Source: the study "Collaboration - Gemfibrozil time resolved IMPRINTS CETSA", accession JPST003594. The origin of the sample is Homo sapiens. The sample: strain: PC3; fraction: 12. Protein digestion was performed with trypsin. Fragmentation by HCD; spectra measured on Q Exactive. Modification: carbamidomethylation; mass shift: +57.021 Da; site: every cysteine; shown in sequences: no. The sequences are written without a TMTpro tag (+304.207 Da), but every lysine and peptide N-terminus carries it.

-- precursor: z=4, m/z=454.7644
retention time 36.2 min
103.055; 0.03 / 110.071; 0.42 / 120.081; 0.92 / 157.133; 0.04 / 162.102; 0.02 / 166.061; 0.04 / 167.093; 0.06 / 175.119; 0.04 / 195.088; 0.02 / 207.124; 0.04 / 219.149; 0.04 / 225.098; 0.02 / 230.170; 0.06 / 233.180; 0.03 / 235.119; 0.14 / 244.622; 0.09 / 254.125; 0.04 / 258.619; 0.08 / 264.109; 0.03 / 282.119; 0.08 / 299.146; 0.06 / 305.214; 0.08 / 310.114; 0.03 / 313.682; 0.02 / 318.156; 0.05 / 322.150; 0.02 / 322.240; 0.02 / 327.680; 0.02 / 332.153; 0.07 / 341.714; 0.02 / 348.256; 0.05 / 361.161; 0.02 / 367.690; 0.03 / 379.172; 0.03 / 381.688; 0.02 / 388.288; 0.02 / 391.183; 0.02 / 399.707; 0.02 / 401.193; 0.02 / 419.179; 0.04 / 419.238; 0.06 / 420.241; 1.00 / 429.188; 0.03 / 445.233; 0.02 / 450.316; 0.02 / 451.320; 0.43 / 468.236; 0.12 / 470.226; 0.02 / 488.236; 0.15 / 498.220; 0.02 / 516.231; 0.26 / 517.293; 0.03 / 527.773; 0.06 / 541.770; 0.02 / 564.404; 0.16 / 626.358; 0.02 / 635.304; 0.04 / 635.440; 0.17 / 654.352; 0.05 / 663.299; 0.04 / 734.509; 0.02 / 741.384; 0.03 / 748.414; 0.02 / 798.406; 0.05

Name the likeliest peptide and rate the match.
1. DPHSGHFVALK	confident

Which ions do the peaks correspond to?
b1 (420.24); imm. F (120.08); y1 (451.32); imm. H (110.07); int(PHSGH) (516.23); y3 (635.44); y2 (564.40); int(PH) (235.12); b6^2 (468.24); tag ion (305.21); int(HSG) (282.12); int(GH-CO) (167.09); b5 (798.41); b3 (654.35); int(PHSGHF) (663.30); int(HSGH) (419.18); int(PH-CO) (207.12); b2 (517.29); int(PHSG) (379.17); int(HSG-H2O) (264.11); b4 (741.38); int(SGHF) (429.19); b7^2 (541.77); y4 (734.51); b3^2 (327.68); int(PHS) (322.15); int(HS) (225.10); int(GH) (195.09); a3 (626.36); b5^2 (399.71)

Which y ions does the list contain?
y1, y2, y3 and y4.

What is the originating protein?
Cyclin-dependent kinase 4 (CDK4, P11802), residues 25 to 35.

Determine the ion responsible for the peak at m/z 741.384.
The peak at m/z 741.384 is the ion b4, which here means the first 4 residues (DPHS), charge 1+.